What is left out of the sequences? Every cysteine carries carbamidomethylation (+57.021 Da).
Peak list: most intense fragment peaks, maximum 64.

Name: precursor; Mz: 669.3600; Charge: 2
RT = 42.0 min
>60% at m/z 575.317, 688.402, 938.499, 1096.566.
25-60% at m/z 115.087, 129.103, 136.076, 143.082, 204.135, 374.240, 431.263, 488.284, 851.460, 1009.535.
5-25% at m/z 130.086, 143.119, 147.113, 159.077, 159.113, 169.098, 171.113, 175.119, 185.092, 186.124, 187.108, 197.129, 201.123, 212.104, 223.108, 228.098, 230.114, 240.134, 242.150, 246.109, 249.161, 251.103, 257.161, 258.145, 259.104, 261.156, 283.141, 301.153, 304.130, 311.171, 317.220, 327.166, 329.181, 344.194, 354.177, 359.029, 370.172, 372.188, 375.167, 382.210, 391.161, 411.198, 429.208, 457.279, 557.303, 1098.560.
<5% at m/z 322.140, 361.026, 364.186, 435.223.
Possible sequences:
* AAVSASYLSGGGLGK 0.99
Formula: C58H96N16O20
Calculated monoisotopic mass: 1336.6987 Da
Error: +5.1 ppm
Source protein: Alpha-2-macroglobulin domain-containing protein (HMPREF9195_01660, A0AA87NR55)
Measured neutral mass: 1336.705 Da
Residues whose order the peaks leave open: none
Peak identities: 147.113 (y1) | 204.135 (y2) | 317.220 (y3) | 374.240 (y4) | 431.263 (y5) | 488.284 (y6) | 575.317 (y7) | 688.402 (y8) | 851.460 (y9) | 938.499 (y10) | 1009.535 (y11) | 1096.566 (y12) | 143.082 (b2) | 242.150 (b3) | 329.181 (b4) | 129.103 (y1-H2O) | 130.086 (y1-NH3) | 186.124 (y2-H2O) | 187.108 (y2-NH3) | 557.303 (y7-H2O) | 311.171 (b4-H2O) | 382.210 (b5-H2O) | 115.087 (a2) | 143.119 (internal AV-CO) | 159.077 (internal SA) | 171.113 (internal AV) | 201.123 (internal LS) | 223.108 (internal SY-CO) | 228.098 (internal SAS-H2O) | 240.134 (internal AVS-H2O) | 246.109 (internal SAS) | 251.103 (internal SY) | 258.145 (internal AVS) | 259.104 (internal SGGG) | 304.130 (internal ASY-H2O) | 322.140 (internal ASY) | 364.186 (internal SYL) | 435.223 (internal ASYL) | 136.076 (imm. Y)

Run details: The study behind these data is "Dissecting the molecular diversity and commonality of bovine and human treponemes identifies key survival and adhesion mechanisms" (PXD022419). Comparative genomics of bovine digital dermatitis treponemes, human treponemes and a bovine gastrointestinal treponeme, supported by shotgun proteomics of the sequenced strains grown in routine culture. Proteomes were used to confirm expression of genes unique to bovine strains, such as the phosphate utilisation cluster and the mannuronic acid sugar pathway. Sample conditions: material: cell pellet. Digested with trypsin. Note that the instrument was Q Exactive.